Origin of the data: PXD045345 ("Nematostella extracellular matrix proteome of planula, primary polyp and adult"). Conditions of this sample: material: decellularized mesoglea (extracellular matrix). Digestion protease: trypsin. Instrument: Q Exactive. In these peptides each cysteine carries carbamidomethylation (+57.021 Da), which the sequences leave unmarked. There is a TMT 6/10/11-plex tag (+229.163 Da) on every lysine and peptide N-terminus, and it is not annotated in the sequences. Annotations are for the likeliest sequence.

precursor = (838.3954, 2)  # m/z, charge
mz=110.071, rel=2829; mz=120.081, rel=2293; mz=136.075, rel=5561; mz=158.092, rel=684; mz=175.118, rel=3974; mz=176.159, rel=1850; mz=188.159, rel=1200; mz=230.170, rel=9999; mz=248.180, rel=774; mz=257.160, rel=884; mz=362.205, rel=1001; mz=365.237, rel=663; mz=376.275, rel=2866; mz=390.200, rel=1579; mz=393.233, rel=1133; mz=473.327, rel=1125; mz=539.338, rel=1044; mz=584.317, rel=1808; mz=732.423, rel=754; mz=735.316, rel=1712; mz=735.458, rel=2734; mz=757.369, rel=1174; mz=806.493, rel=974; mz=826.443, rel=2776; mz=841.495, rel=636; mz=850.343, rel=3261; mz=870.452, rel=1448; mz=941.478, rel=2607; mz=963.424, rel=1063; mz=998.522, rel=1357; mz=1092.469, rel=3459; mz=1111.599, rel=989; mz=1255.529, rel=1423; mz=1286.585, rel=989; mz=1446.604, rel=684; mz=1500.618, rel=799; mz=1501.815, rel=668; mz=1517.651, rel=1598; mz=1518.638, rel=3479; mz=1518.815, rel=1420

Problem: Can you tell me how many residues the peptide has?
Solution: Number of residues: 11.

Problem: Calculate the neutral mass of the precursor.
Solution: Result 1674.776 Da; calc: (m/z − 1.00728) × 2.

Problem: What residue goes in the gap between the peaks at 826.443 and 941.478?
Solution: Here the gap is 115.035, a match for aspartate (D) with its residue mass of 115.027.

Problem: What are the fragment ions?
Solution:
- 120.081: imm(F)
- 136.075: imm(Y)
- 158.092: y1-NH3
- 175.118: y1
- 230.170: intact tag
- 257.160: y2-NH3
- 362.205: a1
- 390.200: b1
- 584.317: y4
- 735.316: b4
- 826.443: y6
- 850.343: b5
- 941.478: y7
- 963.424: b6
- 1092.469: b7
- 1255.529: b8
- 1286.585: y10

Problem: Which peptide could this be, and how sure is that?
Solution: CTEDDLEYFVR 0.99

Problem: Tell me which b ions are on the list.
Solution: b1, b4, b5, b6, b7 and b8.

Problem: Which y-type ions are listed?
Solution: y1, y4, y6, y7 and y10.

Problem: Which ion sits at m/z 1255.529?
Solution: The signal at m/z 1255.529 corresponds to b8, namely the first 8 residues (CTEDDLEY), charge 1+.